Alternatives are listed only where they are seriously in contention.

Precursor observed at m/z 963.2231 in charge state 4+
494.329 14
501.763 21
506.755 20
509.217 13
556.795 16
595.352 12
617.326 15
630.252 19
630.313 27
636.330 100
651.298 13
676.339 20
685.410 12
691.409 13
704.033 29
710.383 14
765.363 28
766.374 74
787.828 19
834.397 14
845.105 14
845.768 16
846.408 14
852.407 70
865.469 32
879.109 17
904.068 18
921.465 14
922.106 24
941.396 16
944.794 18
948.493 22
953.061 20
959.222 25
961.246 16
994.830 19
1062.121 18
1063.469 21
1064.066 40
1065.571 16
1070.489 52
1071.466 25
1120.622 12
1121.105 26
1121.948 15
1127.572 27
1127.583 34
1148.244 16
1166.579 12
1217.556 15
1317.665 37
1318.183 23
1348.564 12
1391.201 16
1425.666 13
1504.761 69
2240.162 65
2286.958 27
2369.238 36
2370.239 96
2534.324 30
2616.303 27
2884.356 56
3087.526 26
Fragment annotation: 636.330 y5, 765.363 y6, 852.407 y7, 1070.489 y9, 1217.556 y10, 676.339 b5, 1127.583 b10, 1504.761 b13, 865.469 b15²⁺, 1064.066 b19²⁺, 2240.162 b20, 2369.238 b21, 834.397 y7-H2O, 651.298 y11-NH3²⁺, 2616.303 b23-NH3, 2370.239 b21 iso1
Proposed peptide: YRDQIPSPGLMVFPKPQTALEYTFSMSEPQTYK - probable, 90%
Mods: none; Chemical formula: C176H265N41O52S2; Precursor error: -4.2 ppm; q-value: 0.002

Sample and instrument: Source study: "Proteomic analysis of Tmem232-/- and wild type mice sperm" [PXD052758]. The sample was taken from Mus musculus. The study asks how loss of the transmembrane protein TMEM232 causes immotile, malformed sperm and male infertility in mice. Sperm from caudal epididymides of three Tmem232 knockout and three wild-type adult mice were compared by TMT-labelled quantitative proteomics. Conditions of this sample: material: sperm from caudal epididymis; time: 8 weeks old; multiplexed genotypes: Tmem232 knockout and wild type. Protease: trypsin. Recorded on timsTOF Pro. Fragment peaks have been charge-reduced to 1+ wherever their charge could be determined.